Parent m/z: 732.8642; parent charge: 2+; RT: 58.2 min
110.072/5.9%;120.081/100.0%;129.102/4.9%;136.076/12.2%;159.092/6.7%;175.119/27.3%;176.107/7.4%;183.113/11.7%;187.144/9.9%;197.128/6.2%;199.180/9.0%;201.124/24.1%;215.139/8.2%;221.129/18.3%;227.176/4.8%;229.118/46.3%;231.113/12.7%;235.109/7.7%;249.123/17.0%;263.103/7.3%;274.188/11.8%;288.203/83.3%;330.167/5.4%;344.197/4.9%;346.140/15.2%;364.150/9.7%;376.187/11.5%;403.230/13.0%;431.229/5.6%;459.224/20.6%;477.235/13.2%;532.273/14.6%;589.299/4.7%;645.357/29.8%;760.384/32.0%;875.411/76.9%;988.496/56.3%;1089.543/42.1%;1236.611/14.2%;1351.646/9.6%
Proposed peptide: LDFTLDDIEDLR (confident)
Modifications: none | Backbone bonds with an ion: 11 of 11 | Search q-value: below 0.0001 | From protein: Anti-sigma factor (Partial match) (rshA, Q0RD57) | Species: Frankia alni | Precursor neutral mass: 1463.714 Da | Residues the ladder does not order: none
Peaks accounted for:
110.072/5.9% = ?;120.081/100.0% = imm F;129.102/4.9% = ?;136.076/12.2% = ?;159.092/6.7% = ?;175.119/27.3% = y1;176.107/7.4% = ?;183.113/11.7% = ?;187.144/9.9% = TL-CO internal;197.128/6.2% = TL-H2O internal;199.180/9.0% = ?;201.124/24.1% = a2;215.139/8.2% = TL internal;221.129/18.3% = FT-CO internal;227.176/4.8% = ?;229.118/46.3% = b2;231.113/12.7% = FT-H2O internal;235.109/7.7% = DF-CO internal;249.123/17.0% = FT internal;263.103/7.3% = DF internal;274.188/11.8% = ?;288.203/83.3% = y2;330.167/5.4% = TLD internal;344.197/4.9% = ?;346.140/15.2% = DFT-H2O internal;364.150/9.7% = DFT internal;376.187/11.5% = b3;403.230/13.0% = y3;431.229/5.6% = ?;459.224/20.6% = b4-H2O;477.235/13.2% = b4;532.273/14.6% = y4;589.299/4.7% = ?;645.357/29.8% = y5;760.384/32.0% = y6;875.411/76.9% = y7;988.496/56.3% = y8;1089.543/42.1% = y9;1236.611/14.2% = y10;1351.646/9.6% = y11

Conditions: The sample derives from Frankia alni ACN14a. Experimental condition: strain: ACN14a. Proteolytic enzyme: trypsin. The data come from Q Exactive.